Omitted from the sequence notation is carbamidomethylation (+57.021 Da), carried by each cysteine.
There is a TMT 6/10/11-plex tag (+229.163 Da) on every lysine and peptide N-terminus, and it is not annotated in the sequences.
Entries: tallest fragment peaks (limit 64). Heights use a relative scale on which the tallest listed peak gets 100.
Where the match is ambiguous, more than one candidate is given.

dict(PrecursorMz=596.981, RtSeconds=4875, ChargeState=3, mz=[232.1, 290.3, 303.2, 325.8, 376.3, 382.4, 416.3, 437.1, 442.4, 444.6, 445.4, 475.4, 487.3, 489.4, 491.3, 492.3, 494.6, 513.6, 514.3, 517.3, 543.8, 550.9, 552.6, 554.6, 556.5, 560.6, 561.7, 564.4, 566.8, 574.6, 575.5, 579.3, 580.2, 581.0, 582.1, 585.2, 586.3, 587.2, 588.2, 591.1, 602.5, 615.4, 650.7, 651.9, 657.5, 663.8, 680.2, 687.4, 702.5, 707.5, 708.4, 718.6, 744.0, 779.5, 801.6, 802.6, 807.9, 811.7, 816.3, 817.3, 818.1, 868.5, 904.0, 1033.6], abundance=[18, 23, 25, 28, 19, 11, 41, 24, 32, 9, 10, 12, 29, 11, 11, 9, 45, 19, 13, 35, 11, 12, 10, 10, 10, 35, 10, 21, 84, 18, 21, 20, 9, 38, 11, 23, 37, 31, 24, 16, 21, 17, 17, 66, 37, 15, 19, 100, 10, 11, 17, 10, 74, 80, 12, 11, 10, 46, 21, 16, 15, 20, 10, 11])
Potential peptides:
  QDGSESEAVAVALAGR	99%
Mods: only the fixed ones | Elemental formula: C71[13C]4H126N21[15N]O28 | Share of listed intensity explained: 46% | Species: Homo sapiens | Precursor neutral mass: 1787.921 Da | Order not fixed by the main ion series: Q1-A8
Identified fragments:
y2: 232.1
y3: 303.2
y4: 416.3
a2: 445.4
y5: 487.3
b8^2+: 517.3
b9^2+: 566.8
y6: 586.3
prec-H2O^3+: 591.1
b10^2+: 602.5
b11^2+: 651.9
y7: 657.5
b12^2+: 687.4
b13^2+: 744.0
b14^2+: 779.5
b15^2+: 807.9
b6-NH3: 816.3

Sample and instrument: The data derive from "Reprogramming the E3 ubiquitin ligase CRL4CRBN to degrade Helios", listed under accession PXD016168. The sample comes from Homo sapiens. Conditions of this sample: run type: fraction series; strain: Jurkat; material: cells; health: T-cell acute lymphoblastic leukemia cell line; time: 4 hours; tmt channels: vehicle (DMSO) x3, ALV1 1 µM, ALV2 1 µM; fraction: 10. The protein sample was treated with trypsin for digestion. Mass spectrometer: Orbitrap Fusion Lumos. Fragmentation method: CID. The fragment scans are low resolution (about ±0.5 m/z).